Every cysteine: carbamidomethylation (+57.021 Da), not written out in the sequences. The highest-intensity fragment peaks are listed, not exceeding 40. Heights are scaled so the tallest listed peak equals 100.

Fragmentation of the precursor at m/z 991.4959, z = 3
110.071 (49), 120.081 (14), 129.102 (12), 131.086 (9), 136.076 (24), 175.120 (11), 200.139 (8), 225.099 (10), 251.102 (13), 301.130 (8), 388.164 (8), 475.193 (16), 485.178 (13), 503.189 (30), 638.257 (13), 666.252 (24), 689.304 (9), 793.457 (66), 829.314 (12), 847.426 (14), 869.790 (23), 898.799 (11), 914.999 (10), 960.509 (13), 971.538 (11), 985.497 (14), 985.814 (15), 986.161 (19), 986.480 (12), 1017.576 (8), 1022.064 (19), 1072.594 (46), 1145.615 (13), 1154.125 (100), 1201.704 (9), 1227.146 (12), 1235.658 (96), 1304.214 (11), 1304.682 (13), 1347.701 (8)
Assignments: 175.12 = y(1) +R, 847.43 = y(8), 960.51 = y(9) +L, 1201.70 = y(11) +KI, 793.46 = y(14)(2+) +LRD, 915.00 = y(16)(2+) +QD, 971.54 = y(17)(2+) +I, 1022.06 = y(18)(2+) +T, 1072.59 = y(19)(2+) +T, 1154.13 = y(20)(2+) +Y, 1235.66 = y(21)(2+) +Y, 869.79 = y(22)(3+) +H, 1347.70 = y(23)(2+) +S, 898.80 = y(23)(3+), 503.19 = b(4), 666.25 = b(5) +Y, 829.31 = b(6) +Y, 1145.62 = y(20)-17(2+), 1227.15 = y(21)-17(2+), 485.18 = b(4)-18, 251.10 = a(2), 475.19 = a(4), 638.26 = a(5), 985.50 = prec-18(3+), 985.81 = prec-17(3+), 225.10 = SH internal, 301.13 = HY internal, 388.16 = YSH internal, 110.07 = imm(H), 136.08 = imm(Y)
ID: DYSHYYTTIQDLRDKILGATIENSR [high, 99%]
Molecular formula: C130H202N36O44
Calculated mass: 2971.4676 Da
Precursor error: -0.6 ppm
Cleavages seen: 13 of 24
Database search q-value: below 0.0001
Protein match: Keratin, type I cytoskeletal 19 (KRT19, P08727)
Location: 126-150
Organism: Homo sapiens
Neutral mass: 2971.466 Da
Order not fixed by the main ion series: D1-Y2, Q10-D11, L12-D14, K15-I16, G18-S24

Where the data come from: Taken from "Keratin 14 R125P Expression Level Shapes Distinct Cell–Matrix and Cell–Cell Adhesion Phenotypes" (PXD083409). The biological material was derived from Homo sapiens. Experimental condition: material: integrin adhesion complexes from keratinocytes; time: 72 h culture; extract: DTBP-crosslinked integrin adhesion complex isolation, in-gel trypsin digestion. Protein digestion was performed with trypsin. The spectra were recorded on Q Exactive HF.